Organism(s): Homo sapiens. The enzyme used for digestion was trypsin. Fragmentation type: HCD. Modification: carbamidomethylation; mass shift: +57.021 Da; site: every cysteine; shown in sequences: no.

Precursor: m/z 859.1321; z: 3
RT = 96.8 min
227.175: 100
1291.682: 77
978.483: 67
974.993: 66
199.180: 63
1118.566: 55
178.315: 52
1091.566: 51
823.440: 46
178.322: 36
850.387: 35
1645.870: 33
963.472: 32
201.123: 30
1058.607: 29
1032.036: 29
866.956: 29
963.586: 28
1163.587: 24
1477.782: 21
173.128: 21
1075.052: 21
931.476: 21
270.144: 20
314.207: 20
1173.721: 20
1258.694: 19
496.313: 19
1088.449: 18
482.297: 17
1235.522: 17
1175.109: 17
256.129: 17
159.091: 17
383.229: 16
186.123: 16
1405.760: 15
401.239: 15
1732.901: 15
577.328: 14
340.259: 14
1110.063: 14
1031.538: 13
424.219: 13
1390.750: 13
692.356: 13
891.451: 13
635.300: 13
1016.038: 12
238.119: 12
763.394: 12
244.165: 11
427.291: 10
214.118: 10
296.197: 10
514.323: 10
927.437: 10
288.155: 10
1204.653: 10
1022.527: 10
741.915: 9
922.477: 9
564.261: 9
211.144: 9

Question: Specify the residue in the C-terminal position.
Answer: K (lysine).

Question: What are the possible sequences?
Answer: LLISSLSESPASVSILSQADNTSKK [firm]

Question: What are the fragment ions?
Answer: internal-IS-CO = 173.128, a2 = 199.180, internal-IS = 201.123, b2 = 227.175, internal-SPA-H2O = 238.119, internal-SPA = 256.129, internal-ISS-H2O = 270.144, internal-ISS = 288.155, internal-LIS-H2O = 296.197, internal-LIS = 314.207, b3 = 340.259, internal-LISS = 401.239, b4 = 427.291, b5-H2O = 496.313, b5 = 514.323, y5 = 577.328, y6 = 692.356, y7 = 763.394, y16^2+ = 823.440, y17^2+ = 866.956, y8 = 891.451, y18-H2O^2+ = 922.477, y18^2+ = 931.476, y19^2+ = 974.993, y9 = 978.483, y20-H2O^2+ = 1022.527, y20^2+ = 1031.538, y20^2+ 13C = 1032.036, y21^2+ = 1075.052, y10 = 1091.566, y22-NH3^2+ = 1110.063, y22^2+ = 1118.566, y23^2+ = 1175.109, y11 = 1204.653, y12 = 1291.682, y13 = 1390.750, y14 = 1477.782, y16 = 1645.870, y17 = 1732.901

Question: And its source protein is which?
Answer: IgGFc-binding protein (FCGBP, Q9Y6R7), residues 55 to 79.